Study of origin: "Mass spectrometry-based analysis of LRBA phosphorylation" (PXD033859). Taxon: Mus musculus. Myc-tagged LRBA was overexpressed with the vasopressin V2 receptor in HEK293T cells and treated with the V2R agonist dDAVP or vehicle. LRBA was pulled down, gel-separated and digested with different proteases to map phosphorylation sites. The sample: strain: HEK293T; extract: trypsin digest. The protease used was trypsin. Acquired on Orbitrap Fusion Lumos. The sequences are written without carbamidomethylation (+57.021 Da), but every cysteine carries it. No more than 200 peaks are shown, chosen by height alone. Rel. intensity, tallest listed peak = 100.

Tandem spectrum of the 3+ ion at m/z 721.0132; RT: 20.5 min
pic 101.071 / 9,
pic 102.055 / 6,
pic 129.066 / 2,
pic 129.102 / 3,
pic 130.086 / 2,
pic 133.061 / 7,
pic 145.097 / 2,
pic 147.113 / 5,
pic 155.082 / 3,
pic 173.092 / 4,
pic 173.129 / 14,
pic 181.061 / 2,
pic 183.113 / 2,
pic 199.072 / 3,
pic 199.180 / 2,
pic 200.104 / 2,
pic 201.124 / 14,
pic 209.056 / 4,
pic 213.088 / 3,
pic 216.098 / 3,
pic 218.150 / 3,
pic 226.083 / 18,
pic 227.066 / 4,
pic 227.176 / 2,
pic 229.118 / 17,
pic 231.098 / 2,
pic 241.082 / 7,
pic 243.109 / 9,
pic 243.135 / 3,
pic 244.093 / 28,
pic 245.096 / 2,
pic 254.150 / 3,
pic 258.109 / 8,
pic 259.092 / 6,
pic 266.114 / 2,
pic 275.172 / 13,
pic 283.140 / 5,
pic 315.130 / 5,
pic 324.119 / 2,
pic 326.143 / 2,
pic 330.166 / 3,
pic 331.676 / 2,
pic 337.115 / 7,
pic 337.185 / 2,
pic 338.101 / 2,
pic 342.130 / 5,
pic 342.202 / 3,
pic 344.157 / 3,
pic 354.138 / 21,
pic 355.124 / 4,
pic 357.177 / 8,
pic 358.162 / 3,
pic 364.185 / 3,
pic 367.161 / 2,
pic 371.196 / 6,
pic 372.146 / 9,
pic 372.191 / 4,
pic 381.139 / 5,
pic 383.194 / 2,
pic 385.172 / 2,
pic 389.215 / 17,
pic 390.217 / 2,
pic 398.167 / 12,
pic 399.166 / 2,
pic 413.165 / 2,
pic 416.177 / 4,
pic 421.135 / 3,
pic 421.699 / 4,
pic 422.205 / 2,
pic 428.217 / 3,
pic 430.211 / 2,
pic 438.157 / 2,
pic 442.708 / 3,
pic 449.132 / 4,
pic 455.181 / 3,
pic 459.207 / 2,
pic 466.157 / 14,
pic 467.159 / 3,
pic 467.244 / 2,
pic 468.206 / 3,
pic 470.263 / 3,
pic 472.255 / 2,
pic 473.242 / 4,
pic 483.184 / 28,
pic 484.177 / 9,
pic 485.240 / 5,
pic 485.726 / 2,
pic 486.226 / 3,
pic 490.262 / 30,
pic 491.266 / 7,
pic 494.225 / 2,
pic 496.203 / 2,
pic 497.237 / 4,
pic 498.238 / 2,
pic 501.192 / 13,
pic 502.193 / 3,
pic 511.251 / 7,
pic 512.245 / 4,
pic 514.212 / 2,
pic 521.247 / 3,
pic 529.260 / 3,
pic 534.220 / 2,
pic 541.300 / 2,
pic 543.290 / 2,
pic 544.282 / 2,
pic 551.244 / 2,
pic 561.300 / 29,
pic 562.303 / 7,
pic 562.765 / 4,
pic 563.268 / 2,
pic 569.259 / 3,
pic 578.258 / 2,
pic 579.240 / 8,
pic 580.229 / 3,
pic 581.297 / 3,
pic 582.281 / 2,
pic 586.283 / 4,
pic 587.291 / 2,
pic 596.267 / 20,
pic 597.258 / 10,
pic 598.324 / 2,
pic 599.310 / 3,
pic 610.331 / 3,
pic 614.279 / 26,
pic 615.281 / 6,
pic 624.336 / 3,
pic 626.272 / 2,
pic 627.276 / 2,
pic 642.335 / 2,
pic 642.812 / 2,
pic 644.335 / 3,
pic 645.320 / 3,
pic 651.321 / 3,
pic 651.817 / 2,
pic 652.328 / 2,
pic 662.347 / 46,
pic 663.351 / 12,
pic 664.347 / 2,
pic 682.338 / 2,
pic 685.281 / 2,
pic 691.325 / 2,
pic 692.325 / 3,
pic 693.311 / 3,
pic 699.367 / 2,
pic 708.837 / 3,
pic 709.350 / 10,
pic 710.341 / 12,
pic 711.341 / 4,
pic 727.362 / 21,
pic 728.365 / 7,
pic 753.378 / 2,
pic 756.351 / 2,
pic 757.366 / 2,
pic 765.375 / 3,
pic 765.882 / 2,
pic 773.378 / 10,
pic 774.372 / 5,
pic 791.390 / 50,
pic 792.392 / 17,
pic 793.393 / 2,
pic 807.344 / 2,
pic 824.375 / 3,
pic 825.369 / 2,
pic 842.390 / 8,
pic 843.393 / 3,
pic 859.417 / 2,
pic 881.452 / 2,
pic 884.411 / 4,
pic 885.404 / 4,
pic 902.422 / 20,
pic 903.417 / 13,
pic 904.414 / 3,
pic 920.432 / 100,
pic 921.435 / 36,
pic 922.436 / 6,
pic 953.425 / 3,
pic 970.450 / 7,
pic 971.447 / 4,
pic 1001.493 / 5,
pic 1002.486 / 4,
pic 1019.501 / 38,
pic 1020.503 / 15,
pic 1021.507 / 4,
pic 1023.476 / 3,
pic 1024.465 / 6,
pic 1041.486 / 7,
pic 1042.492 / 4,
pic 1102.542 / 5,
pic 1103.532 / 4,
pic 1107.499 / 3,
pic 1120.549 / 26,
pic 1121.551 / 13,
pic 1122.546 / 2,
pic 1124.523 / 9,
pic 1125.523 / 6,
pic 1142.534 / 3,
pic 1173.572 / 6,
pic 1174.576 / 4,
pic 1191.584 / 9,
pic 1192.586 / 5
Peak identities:
ion	m/z
y1	147.113
y2	218.150
y3	275.172
y4	389.215
y5	490.262
y6	561.300
y7	662.347
y7++	331.676
y8	791.390
y9	920.432
y10	1019.501
y11	1120.549
y12	1191.584
b2	244.093
b4	501.192
b5	614.279
b6	727.362
b7	842.390
b8	970.450
b9	1041.486
b10	1142.534
y1-H2O	129.102
y1-NH3	130.086
y2-NH3	201.124
y4-NH3	372.191
y5-H2O	472.255
y6-H2O	543.290
y7-H2O	644.335
y7-NH3	645.320
y8-H2O	773.378
y9-H2O	902.422
y10-H2O	1001.493
y11-H2O	1102.542
y11-NH3	1103.532
y12-H2O	1173.572
y13-H2O++	651.321
y14-H2O++	708.837
y15-H2O++	765.375
b2-H2O	226.083
b2-NH3	227.066
b3-H2O	354.138
b3-NH3	355.124
b4-H2O	483.184
b5-H2O	596.267
b5-NH3	597.258
b6-H2O	709.350
b6-NH3	710.341
b7-H2O	824.375
b7-NH3	825.369
b8-NH3	953.425
b9-H2O	1023.476
b9-NH3	1024.465
b10-H2O	1124.523
a1	102.055
a2	216.098
a3	344.157
a5	586.283
a6	699.367
internal GA	129.066
internal AT-CO	145.097
internal AT-H2O	155.082
internal AT	173.092
internal LL-CO	199.180
internal QA	200.104
internal ET-H2O	213.088
internal LL	227.176
internal LD	229.118
internal ET	231.098
internal EE-H2O	241.082
internal NQ	243.109
internal EL	243.135
internal QE	258.109
internal EE	259.092
internal DQA	315.130
internal TVE	330.166
internal LLD	342.202
internal LDQ	357.177
internal VEE	358.162
internal DQAT	416.177
internal LDQA	428.217
internal TVEE	459.207
internal LLDQ	470.263
internal NQEL	485.240
immonium Q	101.071
b2 13C	245.096
y4 13C	390.217
y5 13C	491.266
b4 13C	502.193
y6 13C	562.303
a5 13C	587.291
b5 13C	615.281
y13-H2O++ 13C	651.817
y7 13C	663.351
b6-NH3 13C	711.341
b6 13C	728.365
y15-H2O++ 13C	765.882
y8 13C	792.392
y8 13C2	793.393
b7 13C	843.393
y9-H2O 13C	903.417
y9-H2O 13C2	904.414
y9 13C	921.435
y9 13C2	922.436
b8 13C	971.447
y10 13C	1020.503
y10 13C2	1021.507
b9 13C	1042.492
y11 13C	1121.551
y11 13C2	1122.546
b10-H2O 13C	1125.523
y12-H2O 13C	1174.576
y12 13C	1192.586
Sequence: ENQELLDQATVEETATNGAK
Confidence: 0.99
Elemental formula: C88H145N25O38
Order not shown by the fragments: E1-N2, Q3-E4